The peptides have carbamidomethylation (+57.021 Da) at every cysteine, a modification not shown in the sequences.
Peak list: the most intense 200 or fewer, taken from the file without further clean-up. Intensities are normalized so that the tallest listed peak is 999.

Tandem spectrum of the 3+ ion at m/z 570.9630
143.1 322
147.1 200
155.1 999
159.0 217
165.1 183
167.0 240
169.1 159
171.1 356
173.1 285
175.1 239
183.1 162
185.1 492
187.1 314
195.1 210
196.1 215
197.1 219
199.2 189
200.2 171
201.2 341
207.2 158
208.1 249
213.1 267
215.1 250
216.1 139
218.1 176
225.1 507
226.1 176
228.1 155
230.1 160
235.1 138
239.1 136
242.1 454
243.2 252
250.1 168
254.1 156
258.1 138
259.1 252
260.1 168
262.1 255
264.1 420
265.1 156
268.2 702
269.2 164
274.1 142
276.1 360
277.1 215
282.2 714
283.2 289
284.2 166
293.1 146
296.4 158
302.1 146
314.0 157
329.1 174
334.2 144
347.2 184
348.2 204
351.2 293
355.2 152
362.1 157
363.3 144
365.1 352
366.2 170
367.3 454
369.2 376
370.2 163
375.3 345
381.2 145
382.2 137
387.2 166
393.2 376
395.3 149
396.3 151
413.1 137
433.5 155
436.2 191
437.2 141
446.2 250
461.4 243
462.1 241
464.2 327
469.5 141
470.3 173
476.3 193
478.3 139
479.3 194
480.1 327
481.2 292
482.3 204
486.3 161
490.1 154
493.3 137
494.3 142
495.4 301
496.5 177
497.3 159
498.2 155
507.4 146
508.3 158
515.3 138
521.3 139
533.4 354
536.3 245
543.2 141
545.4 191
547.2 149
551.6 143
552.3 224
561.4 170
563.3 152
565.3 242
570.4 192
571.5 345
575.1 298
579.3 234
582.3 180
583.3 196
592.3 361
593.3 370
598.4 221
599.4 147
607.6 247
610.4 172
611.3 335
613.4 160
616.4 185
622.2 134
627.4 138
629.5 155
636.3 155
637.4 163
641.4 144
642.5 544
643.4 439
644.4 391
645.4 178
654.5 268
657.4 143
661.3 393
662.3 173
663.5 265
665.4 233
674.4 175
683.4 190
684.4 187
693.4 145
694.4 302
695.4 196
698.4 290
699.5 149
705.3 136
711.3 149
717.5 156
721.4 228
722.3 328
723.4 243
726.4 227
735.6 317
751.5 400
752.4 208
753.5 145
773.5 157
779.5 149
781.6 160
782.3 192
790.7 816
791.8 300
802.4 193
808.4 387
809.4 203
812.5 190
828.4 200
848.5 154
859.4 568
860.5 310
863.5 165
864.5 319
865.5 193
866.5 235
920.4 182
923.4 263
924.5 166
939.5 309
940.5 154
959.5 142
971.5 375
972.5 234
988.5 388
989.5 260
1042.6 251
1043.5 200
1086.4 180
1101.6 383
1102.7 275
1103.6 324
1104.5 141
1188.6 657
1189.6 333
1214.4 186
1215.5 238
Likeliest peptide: IQSGHSLEGCFQVIK[Label:13C(6)15N(2)]
Est. probability: 0.99
Error: +1.2 ppm
Share of listed intensity explained: 18%
Taxon: Homo sapiens
Neutral mass: 1709.867 Da
Ion assignments: 155.1 (y(1)) | 268.2 (y(2)) | 1188.6 (y(10)) | 859.4 (y(7)) | 642.5 (y(5)) | 367.3 (y(3)) | 242.1 (b(2)) | 988.5 (y(8)) | 1101.6 (y(9)) | 592.3 (b(6)-H2O) | 533.4 (y(14)^3) | 1189.6 (y(10) 13C) | 722.3 (b(13)^2) | 735.6 (y(13)^2) | 860.5 (y(7) 13C) | 495.4 (y(4)) | 1102.7 (y(9) 13C) | 663.5 (y(11)^2) | 989.5 (y(8) 13C) | 802.4 (y(6)) | 329.1 (b(3)) | 362.1 (b(7)^2)

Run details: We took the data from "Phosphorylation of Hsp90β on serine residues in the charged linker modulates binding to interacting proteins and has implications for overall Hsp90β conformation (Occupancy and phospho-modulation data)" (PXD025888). The biological source of the sample is Homo sapiens. Mass spectrometer used: Orbitrap Fusion. Fragment tolerance: 0.5 m/z.